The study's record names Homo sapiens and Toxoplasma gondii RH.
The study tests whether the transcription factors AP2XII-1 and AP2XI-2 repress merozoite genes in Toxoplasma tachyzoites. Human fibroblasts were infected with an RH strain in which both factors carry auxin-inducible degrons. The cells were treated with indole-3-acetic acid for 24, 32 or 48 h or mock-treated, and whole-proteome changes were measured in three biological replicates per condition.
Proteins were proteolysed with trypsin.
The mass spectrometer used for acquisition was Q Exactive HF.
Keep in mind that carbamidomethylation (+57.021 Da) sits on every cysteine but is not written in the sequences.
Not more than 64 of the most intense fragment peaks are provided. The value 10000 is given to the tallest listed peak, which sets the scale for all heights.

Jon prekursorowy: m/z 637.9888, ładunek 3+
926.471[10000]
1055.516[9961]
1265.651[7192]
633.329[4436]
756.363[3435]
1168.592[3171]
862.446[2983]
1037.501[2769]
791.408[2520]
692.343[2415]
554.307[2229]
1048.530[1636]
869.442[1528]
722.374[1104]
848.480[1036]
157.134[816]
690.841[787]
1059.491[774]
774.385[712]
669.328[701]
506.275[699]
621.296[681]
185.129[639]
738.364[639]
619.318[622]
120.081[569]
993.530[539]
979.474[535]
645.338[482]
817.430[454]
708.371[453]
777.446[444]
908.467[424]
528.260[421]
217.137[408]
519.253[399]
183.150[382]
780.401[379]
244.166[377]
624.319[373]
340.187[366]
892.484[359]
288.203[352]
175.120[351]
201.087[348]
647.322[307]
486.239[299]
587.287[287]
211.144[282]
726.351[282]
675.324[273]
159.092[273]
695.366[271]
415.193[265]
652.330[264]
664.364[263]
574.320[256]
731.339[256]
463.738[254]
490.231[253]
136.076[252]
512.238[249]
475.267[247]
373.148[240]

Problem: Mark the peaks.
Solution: 120.08 immonium F, 157.13 a2, 175.12 y1, 183.15 PL-CO internal, 185.13 b2, 201.09 AE internal, 211.14 PL internal, 288.20 y2, 340.19 PLE internal, 463.74 y8 2+, 519.25 y9-H2O 2+, 528.26 y9 2+, 554.31 y4, 624.32 y11-H2O 2+, 633.33 y11 2+, 669.33 y5, 690.84 y12 2+, 726.35 b7-H2O, 756.36 y6, 869.44 y7, 908.47 y8-H2O, 926.47 y8, 1037.50 y9-H2O, 1055.52 y9, 1168.59 y10, 1265.65 y11

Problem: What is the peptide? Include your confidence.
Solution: ALAEFDPLEGLSDHEIR
Probability: 99%
Not ruled out: none found